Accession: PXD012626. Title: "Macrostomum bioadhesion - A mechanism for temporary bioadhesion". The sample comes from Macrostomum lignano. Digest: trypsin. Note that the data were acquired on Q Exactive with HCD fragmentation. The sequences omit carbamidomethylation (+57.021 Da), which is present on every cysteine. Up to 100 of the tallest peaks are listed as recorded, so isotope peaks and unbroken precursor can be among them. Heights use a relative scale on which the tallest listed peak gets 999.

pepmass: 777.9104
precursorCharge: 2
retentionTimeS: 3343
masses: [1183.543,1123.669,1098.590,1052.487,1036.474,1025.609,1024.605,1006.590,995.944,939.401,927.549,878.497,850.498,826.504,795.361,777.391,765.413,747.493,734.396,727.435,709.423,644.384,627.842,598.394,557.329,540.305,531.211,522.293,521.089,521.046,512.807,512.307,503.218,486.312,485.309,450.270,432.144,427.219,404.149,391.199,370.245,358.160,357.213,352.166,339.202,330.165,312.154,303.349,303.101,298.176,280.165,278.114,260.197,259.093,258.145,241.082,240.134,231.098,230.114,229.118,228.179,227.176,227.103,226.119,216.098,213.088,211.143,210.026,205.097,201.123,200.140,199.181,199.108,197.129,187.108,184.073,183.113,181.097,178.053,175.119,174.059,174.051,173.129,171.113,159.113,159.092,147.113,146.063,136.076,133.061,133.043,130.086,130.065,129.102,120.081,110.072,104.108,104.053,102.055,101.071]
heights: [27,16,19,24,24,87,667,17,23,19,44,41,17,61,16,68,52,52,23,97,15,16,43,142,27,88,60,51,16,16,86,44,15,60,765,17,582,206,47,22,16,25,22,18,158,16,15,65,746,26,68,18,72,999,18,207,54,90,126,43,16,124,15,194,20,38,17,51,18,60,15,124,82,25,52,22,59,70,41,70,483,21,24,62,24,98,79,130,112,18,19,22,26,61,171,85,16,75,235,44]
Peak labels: 147.113 y1, 260.197 y2, 485.309 y4, 598.394 y5, 727.435 y6, 826.504 y7, 927.549 y8, 1024.605 y9, 512.807 y9^2, 1123.669 y10, 174.059 b1, 303.101 b2, 432.144 b3, 531.211 b4, 129.102 y1-H2O, 130.086 y1-NH3, 370.245 y3-H2O, 709.423 y6-H2O, 1006.590 y9-H2O, 146.063 a1, 404.149 a3, 503.218 a4, 171.113 internal PT-CO, 173.129 internal TV-CO, 181.097 internal PT-H2O, 183.113 internal TV-H2O, 197.129 internal VP, 199.108 internal PT, 201.123 internal TV, 211.143 internal LP, 226.119 internal PQ, 229.118 internal EV, 231.098 internal EE-CO, 241.082 internal EE-H2O, 259.093 internal EE, 280.165 internal VPT-H2O, 298.176 internal VPT, 312.154 internal TVE-H2O, 330.165 internal TVE, 339.202 internal LPQ, 358.160 internal EEV, 427.219 internal EVPT, 540.305 internal PTVEL, 101.071 Imm-Q, 102.055 Imm-E, 104.053 Imm-M, 486.312 y4 13C, 1025.609 y9 13C
First choice: [+42.0106]-MEEVPTVELPQIK
Conf.: 99%
Next best: none
Mods: acetylation on the N-terminus | Share of listed intensity explained: 77%